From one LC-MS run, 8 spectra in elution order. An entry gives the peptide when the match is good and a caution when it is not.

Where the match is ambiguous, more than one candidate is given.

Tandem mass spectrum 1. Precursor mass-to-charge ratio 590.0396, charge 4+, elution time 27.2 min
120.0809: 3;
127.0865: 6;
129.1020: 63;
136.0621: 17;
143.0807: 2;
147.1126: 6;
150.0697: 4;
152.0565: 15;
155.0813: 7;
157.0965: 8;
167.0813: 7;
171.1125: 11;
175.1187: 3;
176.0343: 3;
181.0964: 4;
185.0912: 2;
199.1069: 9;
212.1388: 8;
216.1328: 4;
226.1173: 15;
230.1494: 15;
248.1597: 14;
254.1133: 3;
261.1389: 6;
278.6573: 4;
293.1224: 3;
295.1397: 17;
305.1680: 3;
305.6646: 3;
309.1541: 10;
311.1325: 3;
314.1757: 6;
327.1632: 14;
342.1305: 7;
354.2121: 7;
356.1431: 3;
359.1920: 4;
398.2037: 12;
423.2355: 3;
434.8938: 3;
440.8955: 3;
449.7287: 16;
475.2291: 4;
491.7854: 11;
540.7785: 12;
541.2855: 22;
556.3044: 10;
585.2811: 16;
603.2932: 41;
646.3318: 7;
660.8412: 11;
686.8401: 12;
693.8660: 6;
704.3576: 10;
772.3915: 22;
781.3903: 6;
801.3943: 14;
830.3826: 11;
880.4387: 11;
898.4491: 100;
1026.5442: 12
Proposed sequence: TKPTQAAGPSS(ph)PQKPPTPEETK
Reliability: probable, 95%
Competing matches: none in contention
Mods: phosphorylation on S11 | Matched intensity: 71% | Neutral mass: 2356.129 Da | Residues the ladder does not order: T1-K2, P3-Q5, G8-Q13, P16-T17, P18-E20
Peak assignments:
120.0809: 3 = unassigned;
127.0865: 6 = internal-GP-CO;
129.1020: 63 = y1-H2O+;
136.0621: 17 = unassigned;
143.0807: 2 = internal-AA;
147.1126: 6 = y1+;
150.0697: 4 = unassigned;
152.0565: 15 = unassigned;
155.0813: 7 = internal-GP;
157.0965: 8 = internal-PS-CO;
167.0813: 7 = internal-PS-H2O;
171.1125: 11 = internal-PT-CO;
175.1187: 3 = unassigned;
176.0343: 3 = unassigned;
181.0964: 4 = internal-PT-H2O;
185.0912: 2 = internal-PS;
199.1069: 9 = internal-PT;
212.1388: 8 = b2-H2O+;
216.1328: 4 = unassigned;
226.1173: 15 = internal-PQ;
230.1494: 15 = b2+;
248.1597: 14 = y2+;
254.1133: 3 = unassigned;
261.1389: 6 = unassigned;
278.6573: 4 = b5++;
293.1224: 3 = unassigned;
295.1397: 17 = unassigned;
305.1680: 3 = b6-H2O++;
305.6646: 3 = b6-NH3++;
309.1541: 10 = internal-PTQ-H2O;
311.1325: 3 = unassigned;
314.1757: 6 = b6++;
327.1632: 14 = internal-PTQ;
342.1305: 7 = unassigned;
354.2121: 7 = internal-PQK;
356.1431: 3 = internal-PEE;
359.1920: 4 = y3-H2O+;
398.2037: 12 = internal-PTQA;
423.2355: 3 = unassigned;
434.8938: 3 = unassigned;
440.8955: 3 = unassigned;
449.7287: 16 = y8++;
475.2291: 4 = unassigned;
491.7854: 11 = unassigned;
540.7785: 12 = unassigned;
541.2855: 22 = unassigned;
556.3044: 10 = b5+;
585.2811: 16 = y5-H2O+;
603.2932: 41 = y5+;
646.3318: 7 = unassigned;
660.8412: 11 = y12-H3PO4++;
686.8401: 12 = unassigned;
693.8660: 6 = unassigned;
704.3576: 10 = unassigned;
772.3915: 22 = unassigned;
781.3903: 6 = y15-H3PO4++;
801.3943: 14 = y7+;
830.3826: 11 = y15++;
880.4387: 11 = y8-H2O+;
898.4491: 100 = y8+;
1026.5442: 12 = y9+

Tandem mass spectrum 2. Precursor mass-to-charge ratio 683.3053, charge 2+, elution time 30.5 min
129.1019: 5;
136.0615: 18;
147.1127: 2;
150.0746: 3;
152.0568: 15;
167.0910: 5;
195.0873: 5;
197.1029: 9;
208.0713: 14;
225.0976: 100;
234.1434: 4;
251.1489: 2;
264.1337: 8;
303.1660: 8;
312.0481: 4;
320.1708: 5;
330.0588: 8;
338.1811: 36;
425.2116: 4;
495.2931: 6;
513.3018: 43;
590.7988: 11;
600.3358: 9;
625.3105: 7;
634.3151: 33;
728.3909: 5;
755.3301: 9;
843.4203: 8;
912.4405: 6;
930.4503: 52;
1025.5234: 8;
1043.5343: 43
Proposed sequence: SHISDQSPLS(ph)SK
Reliability: probable, 85%
Competing matches: SHISDQSPLSS(ph)K, unlikely, 10%
Localization is not certain.
Mods: phosphorylation on S10 | Matched intensity: 78% | Neutral mass: 1364.596 Da | Residues the ladder does not order: S1-H2, D5-S7, P8-S10
Peak assignments under the best match:
129.1019: 5 = y1-H2O+;
136.0615: 18 = unassigned;
147.1127: 2 = y1+;
150.0746: 3 = unassigned;
152.0568: 15 = unassigned;
167.0910: 5 = unassigned;
195.0873: 5 = unassigned;
197.1029: 9 = a2+;
208.0713: 14 = unassigned;
225.0976: 100 = b2+;
234.1434: 4 = y2+;
251.1489: 2 = internal-HI;
264.1337: 8 = unassigned;
303.1660: 8 = y3-H3PO4+;
312.0481: 4 = unassigned;
320.1708: 5 = b3-H2O+;
330.0588: 8 = unassigned;
338.1811: 36 = b3+;
425.2116: 4 = b4+;
495.2931: 6 = unassigned;
513.3018: 43 = y5-H3PO4+;
590.7988: 11 = y11-H3PO4++;
600.3358: 9 = y6-H3PO4+;
625.3105: 7 = unassigned;
634.3151: 33 = precursor-H3PO4++;
728.3909: 5 = y7-H3PO4+;
755.3301: 9 = b7+;
843.4203: 8 = y8-H3PO4+;
912.4405: 6 = unassigned;
930.4503: 52 = y9-H3PO4+;
1025.5234: 8 = unassigned;
1043.5343: 43 = y10-H3PO4+

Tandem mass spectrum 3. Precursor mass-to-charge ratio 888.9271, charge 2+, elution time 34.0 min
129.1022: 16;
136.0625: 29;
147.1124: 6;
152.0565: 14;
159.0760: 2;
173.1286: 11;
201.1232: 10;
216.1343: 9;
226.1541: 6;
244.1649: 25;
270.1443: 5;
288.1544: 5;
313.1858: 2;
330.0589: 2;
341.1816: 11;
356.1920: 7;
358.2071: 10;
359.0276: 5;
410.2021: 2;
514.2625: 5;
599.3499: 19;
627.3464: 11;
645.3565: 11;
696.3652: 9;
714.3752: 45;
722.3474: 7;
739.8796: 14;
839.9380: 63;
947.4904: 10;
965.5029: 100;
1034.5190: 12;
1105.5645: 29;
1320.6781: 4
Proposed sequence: SISASKAS(ph)PPGDLQNPK
Reliability: confident, 99%
Competing matches: none in contention
Mods: phosphorylation on S8 | Matched intensity: 87% | Neutral mass: 1775.840 Da | Residues the ladder does not order: S1-I2, A4-A7, P9-G11, L13-Q14
Peak assignments:
129.1022: 16 = y1-H2O+;
136.0625: 29 = unassigned;
147.1124: 6 = y1+;
152.0565: 14 = unassigned;
159.0760: 2 = internal-SA;
173.1286: 11 = a2+;
201.1232: 10 = b2+;
216.1343: 9 = internal-SK;
226.1541: 6 = y2-H2O+;
244.1649: 25 = y2+;
270.1443: 5 = b3-H2O+;
288.1544: 5 = b3+;
313.1858: 2 = unassigned;
330.0589: 2 = unassigned;
341.1816: 11 = b4-H2O+;
356.1920: 7 = internal-LQN;
358.2071: 10 = y3+;
359.0276: 5 = unassigned;
410.2021: 2 = unassigned;
514.2625: 5 = unassigned;
599.3499: 19 = y5+;
627.3464: 11 = b7-H2O+;
645.3565: 11 = b7+;
696.3652: 9 = y6-H2O+;
714.3752: 45 = y6+;
722.3474: 7 = unassigned;
739.8796: 14 = y15-H3PO4++;
839.9380: 63 = precursor-H3PO4++;
947.4904: 10 = y9-H2O+;
965.5029: 100 = y9+;
1034.5190: 12 = y10-H3PO4+;
1105.5645: 29 = y11-H3PO4+;
1320.6781: 4 = y13-H3PO4+

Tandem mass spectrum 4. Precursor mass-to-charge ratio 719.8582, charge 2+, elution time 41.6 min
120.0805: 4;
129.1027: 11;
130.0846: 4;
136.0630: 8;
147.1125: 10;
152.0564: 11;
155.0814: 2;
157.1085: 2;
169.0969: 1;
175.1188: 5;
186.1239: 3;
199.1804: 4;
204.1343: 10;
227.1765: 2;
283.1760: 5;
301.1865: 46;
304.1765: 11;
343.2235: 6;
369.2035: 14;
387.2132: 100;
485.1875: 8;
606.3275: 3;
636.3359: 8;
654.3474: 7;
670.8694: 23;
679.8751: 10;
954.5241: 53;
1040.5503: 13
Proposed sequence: RFT(ph)PPSTALSPGK
Reliability: probable, 90%
Competing matches: none in contention
Mods: phosphorylation on T3 | Matched intensity: 79% | Neutral mass: 1437.702 Da | Residues the ladder does not order: R1-F2, P4-S10
Peak assignments:
120.0805: 4 = F immonium;
129.1027: 11 = y1-H2O+;
130.0846: 4 = y1-NH3+;
136.0630: 8 = unassigned;
147.1125: 10 = y1+;
152.0564: 11 = unassigned;
155.0814: 2 = internal-PG;
157.1085: 2 = unassigned;
169.0969: 1 = unassigned;
175.1188: 5 = unassigned;
186.1239: 3 = y2-H2O+;
199.1804: 4 = unassigned;
204.1343: 10 = y2+;
227.1765: 2 = unassigned;
283.1760: 5 = y3-H2O+;
301.1865: 46 = y3+;
304.1765: 11 = b2+;
343.2235: 6 = unassigned;
369.2035: 14 = unassigned;
387.2132: 100 = b3-H3PO4+;
485.1875: 8 = b3+;
606.3275: 3 = unassigned;
636.3359: 8 = unassigned;
654.3474: 7 = unassigned;
670.8694: 23 = precursor-H3PO4++;
679.8751: 10 = unassigned;
954.5241: 53 = y10+;
1040.5503: 13 = b10-H3PO4+

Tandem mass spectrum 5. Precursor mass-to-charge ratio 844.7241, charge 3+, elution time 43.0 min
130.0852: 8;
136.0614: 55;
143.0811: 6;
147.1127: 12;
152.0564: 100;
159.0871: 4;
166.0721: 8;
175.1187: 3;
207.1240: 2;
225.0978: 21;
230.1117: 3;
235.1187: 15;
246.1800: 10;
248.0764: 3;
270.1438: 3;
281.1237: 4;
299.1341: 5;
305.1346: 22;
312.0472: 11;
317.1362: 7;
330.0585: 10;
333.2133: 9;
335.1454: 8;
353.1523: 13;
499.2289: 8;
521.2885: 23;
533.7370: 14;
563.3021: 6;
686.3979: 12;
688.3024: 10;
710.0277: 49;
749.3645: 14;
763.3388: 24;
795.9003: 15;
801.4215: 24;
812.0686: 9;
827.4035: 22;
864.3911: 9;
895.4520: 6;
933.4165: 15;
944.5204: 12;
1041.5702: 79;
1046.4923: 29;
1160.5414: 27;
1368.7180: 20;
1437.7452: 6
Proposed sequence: HSQPSPEPHS(ph)PTEPPAWGSSIVK
Reliability: probable, 90%
Competing matches: none in contention
Mods: phosphorylation on S10 | Matched intensity: 35% | Neutral mass: 2531.150 Da | Residues the ladder does not order: H1-S2, P4-E7, P8-H9, P11-E13, P15-I21
Peak assignments:
130.0852: 8 = y1-NH3+;
136.0614: 55 = unassigned;
143.0811: 6 = unassigned;
147.1127: 12 = y1+;
152.0564: 100 = unassigned;
159.0871: 4 = unassigned;
166.0721: 8 = unassigned;
175.1187: 3 = unassigned;
207.1240: 2 = unassigned;
225.0978: 21 = b2+;
230.1117: 3 = unassigned;
235.1187: 15 = unassigned;
246.1800: 10 = y2+;
248.0764: 3 = unassigned;
270.1438: 3 = unassigned;
281.1237: 4 = unassigned;
299.1341: 5 = unassigned;
305.1346: 22 = unassigned;
312.0472: 11 = unassigned;
317.1362: 7 = unassigned;
330.0585: 10 = unassigned;
333.2133: 9 = unassigned;
335.1454: 8 = b3-H2O+;
353.1523: 13 = b3+;
499.2289: 8 = b9++;
521.2885: 23 = y10++;
533.7370: 14 = b10-H3PO4++;
563.3021: 6 = unassigned;
686.3979: 12 = unassigned;
688.3024: 10 = unassigned;
710.0277: 49 = unassigned;
749.3645: 14 = unassigned;
763.3388: 24 = b7+;
795.9003: 15 = unassigned;
801.4215: 24 = unassigned;
812.0686: 9 = precursor-H3PO4+++;
827.4035: 22 = unassigned;
864.3911: 9 = unassigned;
895.4520: 6 = unassigned;
933.4165: 15 = unassigned;
944.5204: 12 = y9+;
1041.5702: 79 = y10+;
1046.4923: 29 = unassigned;
1160.5414: 27 = unassigned;
1368.7180: 20 = y13+;
1437.7452: 6 = y14-H3PO4+

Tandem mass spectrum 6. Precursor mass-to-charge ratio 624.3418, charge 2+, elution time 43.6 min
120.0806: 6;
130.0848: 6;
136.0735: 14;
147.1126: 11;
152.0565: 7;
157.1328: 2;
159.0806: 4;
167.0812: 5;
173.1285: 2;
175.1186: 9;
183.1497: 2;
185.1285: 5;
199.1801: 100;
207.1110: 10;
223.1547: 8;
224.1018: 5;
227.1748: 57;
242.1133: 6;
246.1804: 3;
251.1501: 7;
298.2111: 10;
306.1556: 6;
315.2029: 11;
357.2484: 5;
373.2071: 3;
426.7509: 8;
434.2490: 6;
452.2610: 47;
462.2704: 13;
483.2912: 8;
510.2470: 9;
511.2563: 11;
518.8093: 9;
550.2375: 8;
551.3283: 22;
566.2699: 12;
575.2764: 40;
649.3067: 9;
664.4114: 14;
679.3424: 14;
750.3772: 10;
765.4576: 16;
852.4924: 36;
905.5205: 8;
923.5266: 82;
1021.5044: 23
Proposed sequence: LLASTLVHS(ph)VK
Reliability: confident, 99%
Competing matches: none in contention
Mods: phosphorylation on S9 | Matched intensity: 71% | Neutral mass: 1246.669 Da | Residues the ladder does not order: S4-L6, H8-S9
Peak assignments:
120.0806: 6 = unassigned;
130.0848: 6 = y1-NH3+;
136.0735: 14 = unassigned;
147.1126: 11 = y1+;
152.0565: 7 = unassigned;
157.1328: 2 = internal-LA-CO;
159.0806: 4 = unassigned;
167.0812: 5 = unassigned;
173.1285: 2 = unassigned;
175.1186: 9 = unassigned;
183.1497: 2 = unassigned;
185.1285: 5 = internal-LA;
199.1801: 100 = a2+;
207.1110: 10 = unassigned;
223.1547: 8 = unassigned;
224.1018: 5 = unassigned;
227.1748: 57 = b2+;
242.1133: 6 = unassigned;
246.1804: 3 = y2+;
251.1501: 7 = unassigned;
298.2111: 10 = b3+;
306.1556: 6 = unassigned;
315.2029: 11 = y3-H3PO4+;
357.2484: 5 = unassigned;
373.2071: 3 = internal-LAST;
426.7509: 8 = y8-H3PO4++;
434.2490: 6 = unassigned;
452.2610: 47 = y4-H3PO4+;
462.2704: 13 = y9-H3PO4++;
483.2912: 8 = unassigned;
510.2470: 9 = unassigned;
511.2563: 11 = y9++;
518.8093: 9 = y10-H3PO4++;
550.2375: 8 = y4+;
551.3283: 22 = y5-H3PO4+;
566.2699: 12 = unassigned;
575.2764: 40 = unassigned;
649.3067: 9 = y5+;
664.4114: 14 = y6-H3PO4+;
679.3424: 14 = unassigned;
750.3772: 10 = unassigned;
765.4576: 16 = y7-H3PO4+;
852.4924: 36 = y8-H3PO4+;
905.5205: 8 = unassigned;
923.5266: 82 = y9-H3PO4+;
1021.5044: 23 = y9+

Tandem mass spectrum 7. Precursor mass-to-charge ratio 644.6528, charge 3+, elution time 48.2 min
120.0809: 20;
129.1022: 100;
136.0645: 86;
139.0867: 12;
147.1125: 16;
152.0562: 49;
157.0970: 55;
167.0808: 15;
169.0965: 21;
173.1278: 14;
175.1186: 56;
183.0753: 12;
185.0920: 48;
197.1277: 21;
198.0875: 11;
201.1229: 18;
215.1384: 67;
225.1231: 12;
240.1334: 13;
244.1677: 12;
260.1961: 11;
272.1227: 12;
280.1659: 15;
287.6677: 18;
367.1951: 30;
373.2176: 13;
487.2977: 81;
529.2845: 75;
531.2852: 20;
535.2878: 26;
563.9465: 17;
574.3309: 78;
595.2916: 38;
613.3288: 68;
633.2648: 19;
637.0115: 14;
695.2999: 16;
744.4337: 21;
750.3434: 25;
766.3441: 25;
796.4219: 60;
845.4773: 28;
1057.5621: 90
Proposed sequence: ELPSLS(ph)PAPDTGLSPSKR
Reliability: possible, 60%
Competing matches: ELPS(ph)LSPAPDTGLSPSKR, unlikely, 30%
Localization is not certain.
Neutral mass: 1930.937 Da
Peak assignments under the best match:
120.0809: 20 = unassigned;
129.1022: 100 = unassigned;
136.0645: 86 = unassigned;
139.0867: 12 = unassigned;
147.1125: 16 = unassigned;
152.0562: 49 = unassigned;
157.0970: 55 = internal-PS-CO;
167.0808: 15 = internal-PS-H2O;
169.0965: 21 = internal-PA;
173.1278: 14 = internal-SL-CO;
175.1186: 56 = y1+;
183.0753: 12 = unassigned;
185.0920: 48 = internal-PS;
197.1277: 21 = unassigned;
198.0875: 11 = unassigned;
201.1229: 18 = internal-SL;
215.1384: 67 = a2+;
225.1231: 12 = b2-H2O+;
240.1334: 13 = unassigned;
244.1677: 12 = unassigned;
260.1961: 11 = unassigned;
272.1227: 12 = internal-SPS;
280.1659: 15 = unassigned;
287.6677: 18 = y5++;
367.1951: 30 = unassigned;
373.2176: 13 = y3-NH3+;
487.2977: 81 = y4+;
529.2845: 75 = y10++;
531.2852: 20 = unassigned;
535.2878: 26 = unassigned;
563.9465: 17 = y16+++;
574.3309: 78 = y5+;
595.2916: 38 = unassigned;
613.3288: 68 = y12++;
633.2648: 19 = internal-PSLS(ph)PA;
637.0115: 14 = unassigned;
695.2999: 16 = unassigned;
744.4337: 21 = y7+;
750.3434: 25 = unassigned;
766.3441: 25 = unassigned;
796.4219: 60 = y16-H3PO4++;
845.4773: 28 = y8+;
1057.5621: 90 = y10+

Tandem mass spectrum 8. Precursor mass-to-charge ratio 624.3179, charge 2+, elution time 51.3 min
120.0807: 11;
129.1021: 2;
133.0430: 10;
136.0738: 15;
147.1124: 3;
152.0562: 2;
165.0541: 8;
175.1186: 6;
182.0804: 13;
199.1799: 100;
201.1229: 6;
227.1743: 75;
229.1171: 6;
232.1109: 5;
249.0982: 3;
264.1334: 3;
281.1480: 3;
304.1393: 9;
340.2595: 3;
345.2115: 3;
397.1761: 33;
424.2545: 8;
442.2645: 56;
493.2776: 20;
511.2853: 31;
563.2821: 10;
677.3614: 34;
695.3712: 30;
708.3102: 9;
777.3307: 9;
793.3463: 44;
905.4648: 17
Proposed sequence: LLLDPSS(ph)PPTK
Reliability: probable, 95%
Competing matches: none in contention
Mods: phosphorylation on S7 | Matched intensity: 68% | Neutral mass: 1246.621 Da | Residues the ladder does not order: P5-S7, P9-T10
Peak assignments:
120.0807: 11 = unassigned;
129.1021: 2 = y1-H2O+;
133.0430: 10 = unassigned;
136.0738: 15 = unassigned;
147.1124: 3 = y1+;
152.0562: 2 = unassigned;
165.0541: 8 = unassigned;
175.1186: 6 = unassigned;
182.0804: 13 = unassigned;
199.1799: 100 = a2+;
201.1229: 6 = internal-LD-CO;
227.1743: 75 = b2+;
229.1171: 6 = internal-LD;
232.1109: 5 = unassigned;
249.0982: 3 = unassigned;
264.1334: 3 = unassigned;
281.1480: 3 = unassigned;
304.1393: 9 = unassigned;
340.2595: 3 = b3+;
345.2115: 3 = y3+;
397.1761: 33 = y7++;
424.2545: 8 = y4-H2O+;
442.2645: 56 = y4+;
493.2776: 20 = unassigned;
511.2853: 31 = y5-H3PO4+;
563.2821: 10 = unassigned;
677.3614: 34 = unassigned;
695.3712: 30 = y7-H3PO4+;
708.3102: 9 = unassigned;
777.3307: 9 = unassigned;
793.3463: 44 = y7+;
905.4648: 17 = unassigned

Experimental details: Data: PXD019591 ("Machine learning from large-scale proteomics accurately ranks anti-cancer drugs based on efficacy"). The analysed material came from Homo sapiens. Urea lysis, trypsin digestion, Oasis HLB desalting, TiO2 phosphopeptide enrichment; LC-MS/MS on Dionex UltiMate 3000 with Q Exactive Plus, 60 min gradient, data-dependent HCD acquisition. Conditions of this sample: material: cancer cell line. The sample was digested using trypsin. Spectrometer: Q Exactive Plus.